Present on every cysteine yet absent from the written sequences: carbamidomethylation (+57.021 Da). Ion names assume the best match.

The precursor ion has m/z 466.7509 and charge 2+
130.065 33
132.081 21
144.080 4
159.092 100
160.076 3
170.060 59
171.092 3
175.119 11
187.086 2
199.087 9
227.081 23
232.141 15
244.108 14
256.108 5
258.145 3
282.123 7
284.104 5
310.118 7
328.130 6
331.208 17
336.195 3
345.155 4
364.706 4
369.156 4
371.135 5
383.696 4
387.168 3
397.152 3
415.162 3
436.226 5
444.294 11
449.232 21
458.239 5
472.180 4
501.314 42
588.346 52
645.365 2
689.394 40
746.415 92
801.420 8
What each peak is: [(175.12, "y1"), (232.14, "y2"), (331.21, "y3"), (444.29, "y4"), (501.31, "y5"), (588.35, "y6"), (689.39, "y7"), (746.42, "y8"), (244.11, "b2"), (345.16, "b3"), (336.20, "y7-H2O++"), (364.71, "y8-H2O++"), (458.24, "precursor-NH3++"), (258.15, "internal SGL"), (159.09, "imm(W)")]
Proposed sequence: WGTSGLVGR, high, 99%
Modified residues: none
Molecular formula: C41H65N13O12
Monoisotopic mass: 931.4876 Da
Bonds covered: 8 of 8
Taxon: Homo sapiens
Neutral mass: 931.487 Da

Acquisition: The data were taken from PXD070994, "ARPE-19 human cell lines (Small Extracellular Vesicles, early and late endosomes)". Derived from Homo sapiens. Fractions in SDS/DTT were cleaned with 8 M urea on filter columns, reduced and alkylated, then trypsin-digested overnight. Nano-LC on in-house C18 columns with a 113 min gradient, positive-mode top-15 DDA HCD on an Orbitrap; label-free. The sample: strain: ARPE-19; material: late endosomes; genotype: wild type. Proteolysis was carried out with trypsin. What were the spectra measured on? Q Exactive HF.